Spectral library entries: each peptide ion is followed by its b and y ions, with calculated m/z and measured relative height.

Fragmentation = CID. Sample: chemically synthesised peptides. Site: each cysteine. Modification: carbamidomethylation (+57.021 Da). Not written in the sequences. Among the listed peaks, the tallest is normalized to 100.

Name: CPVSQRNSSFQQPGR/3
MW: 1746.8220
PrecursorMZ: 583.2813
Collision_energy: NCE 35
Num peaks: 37
165.100 1 y3^2
175.119 2 y1
229.130 1 y4^2
232.140 1 y2
258.091 4 b2
293.159 2 y5^2
329.193 25 y3
357.159 23 b3
364.679 1 b6^2
366.693 4 y6^2
410.209 1 y7^2
421.701 2 b7^2
444.191 3 b4
457.252 18 y4
465.217 5 b8^2
508.733 6 b9^2
572.250 17 b5
585.310 1 y5
588.797 4 y10^2
646.296 8 b11^2
652.826 19 y11^2
696.342 100 y12^2
710.325 10 b12^2
728.351 1 b6
732.379 16 y6
745.877 46 y13^2
758.852 1 b13^2
787.362 2 b14^2
794.403 27 y14^2
819.411 7 y7
842.394 1 b7
906.443 3 y8
929.426 1 b8
1016.458 2 b9
1020.486 2 y9
1163.526 1 b10
1291.585 1 b11

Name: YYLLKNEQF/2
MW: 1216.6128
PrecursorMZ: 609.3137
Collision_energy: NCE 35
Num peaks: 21
294.145 6 y2
327.134 77 b2
333.166 1 y5^2
341.202 1 b5^2
398.224 1 b6^2
423.187 2 y3
440.218 50 b3
446.250 7 y7^2
462.745 6 b7^2
526.774 42 b8^2
527.782 15 y8^2
537.230 7 y4
553.302 24 b4
665.325 58 y5
681.397 4 b5
778.409 63 y6
795.440 3 b6
891.493 100 y7
924.483 23 b7
1052.541 26 b8
1054.557 4 y8

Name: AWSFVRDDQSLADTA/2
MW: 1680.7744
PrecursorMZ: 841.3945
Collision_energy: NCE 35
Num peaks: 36
258.124 1 b2
306.130 2 y3
345.156 1 b3
377.167 3 y4
489.227 1 b8^2
490.251 3 y5
492.224 1 b4
546.252 1 y10^2
553.257 1 b9^2
577.283 5 y6
591.293 2 b5
595.786 2 y11^2
596.773 2 b10^2
653.315 13 b11^2
669.320 2 y12^2
688.833 12 b12^2
705.341 4 y7
712.836 4 y13^2
746.347 46 b13^2
747.394 9 b6
796.871 100 b14^2
805.876 5 y14^2
820.368 1 y8
862.421 4 b7
935.395 2 y9
977.448 8 b8
1091.496 9 y10
1105.506 20 b9
1190.565 5 y11
1192.538 11 b10
1305.622 35 b11
1337.633 2 y12
1376.659 23 b12
1424.665 3 y13
1491.686 4 b13
1592.734 1 b14

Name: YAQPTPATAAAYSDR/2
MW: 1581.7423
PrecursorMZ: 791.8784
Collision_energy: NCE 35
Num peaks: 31
235.108 2 b2
290.146 1 y2
363.166 17 b3
377.178 3 y3
377.180 3 y7^2
460.219 1 b4
511.749 4 y10^2
540.241 6 y4
561.267 6 b5
562.273 2 y11^2
610.799 7 y12^2
611.278 6 y5
658.320 1 b6
674.828 20 y13^2
682.315 5 y6
710.347 1 y14^2
729.357 2 b7
753.353 4 y7
830.404 2 b8
854.400 4 y8
901.441 2 b9
925.437 1 y9
972.479 3 b10
1022.490 30 y10
1043.516 3 b11
1123.538 3 y11
1206.579 2 b12
1220.591 100 y12
1293.611 1 b13
1348.649 1 y13
1408.638 1 b14

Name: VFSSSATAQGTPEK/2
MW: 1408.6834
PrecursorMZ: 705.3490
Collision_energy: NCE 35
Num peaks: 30
247.144 12 b2
276.155 1 y2
334.176 6 b3
373.208 100 y3
416.214 1 y8^2
421.208 2 b4
451.733 1 y9^2
474.256 43 y4
495.249 1 y10^2
508.240 6 b5
531.277 49 y5
538.765 2 y11^2
579.277 16 b6
582.281 24 y12^2
655.815 11 y13^2
659.336 36 y6
680.325 7 b7
730.373 35 y7
751.362 10 b8
831.421 60 y8
879.421 27 b9
902.458 33 y9
936.442 23 b10
989.490 24 y10
1037.490 69 b11
1076.522 17 y11
1134.543 1 b12
1163.554 54 y12
1263.585 9 b13
1310.622 1 y13

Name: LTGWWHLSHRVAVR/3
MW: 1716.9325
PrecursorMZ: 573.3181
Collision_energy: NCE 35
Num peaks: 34
173.116 1 y3^2
175.119 2 y1
215.139 4 b2
222.650 1 y4^2
272.160 1 b3
274.187 1 y2
345.224 3 y3
369.230 3 y6^2
391.193 1 b6^2
412.746 13 y7^2
444.293 3 y4
458.240 4 b4
469.288 12 y8^2
491.251 1 b8^2
537.818 45 y9^2
600.394 1 y5
630.857 45 y10^2
637.831 2 b10^2
644.319 2 b5
687.365 1 b11^2
722.883 3 b12^2
723.897 11 y11^2
737.453 2 y6
752.408 100 y12^2
772.418 4 b13^2
781.378 4 b6
802.931 16 y13^2
824.485 1 y7
894.462 2 b7
937.569 1 y8
981.494 1 b8
1074.628 1 y9
1118.553 1 b9
1260.707 1 y10